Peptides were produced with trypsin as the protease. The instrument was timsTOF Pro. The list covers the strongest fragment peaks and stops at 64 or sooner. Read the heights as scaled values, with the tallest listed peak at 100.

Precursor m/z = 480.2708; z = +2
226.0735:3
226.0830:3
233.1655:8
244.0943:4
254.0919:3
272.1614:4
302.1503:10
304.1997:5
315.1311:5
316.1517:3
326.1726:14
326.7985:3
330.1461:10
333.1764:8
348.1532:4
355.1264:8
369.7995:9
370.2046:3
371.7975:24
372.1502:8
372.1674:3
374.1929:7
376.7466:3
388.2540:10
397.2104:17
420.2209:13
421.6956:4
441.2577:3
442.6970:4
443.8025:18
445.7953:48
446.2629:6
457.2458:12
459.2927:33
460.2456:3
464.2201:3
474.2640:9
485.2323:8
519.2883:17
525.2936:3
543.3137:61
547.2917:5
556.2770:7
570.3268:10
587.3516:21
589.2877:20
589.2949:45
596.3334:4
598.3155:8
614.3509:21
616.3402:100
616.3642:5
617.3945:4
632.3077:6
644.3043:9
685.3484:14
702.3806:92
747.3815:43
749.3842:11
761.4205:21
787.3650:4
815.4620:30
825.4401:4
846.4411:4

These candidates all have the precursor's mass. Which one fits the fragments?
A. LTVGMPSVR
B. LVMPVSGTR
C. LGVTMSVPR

Answer: B
Per candidate, the matched b and y ions number 1 for A, 7 for B and 2 for C.

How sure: 99%
Labelled peaks: 616.3402 = y6, 747.3815 = y7, 519.2883 = y5, 420.2209 = y4, 374.1929 = y7²⁺, 846.4411 = y8, 441.2577 = b4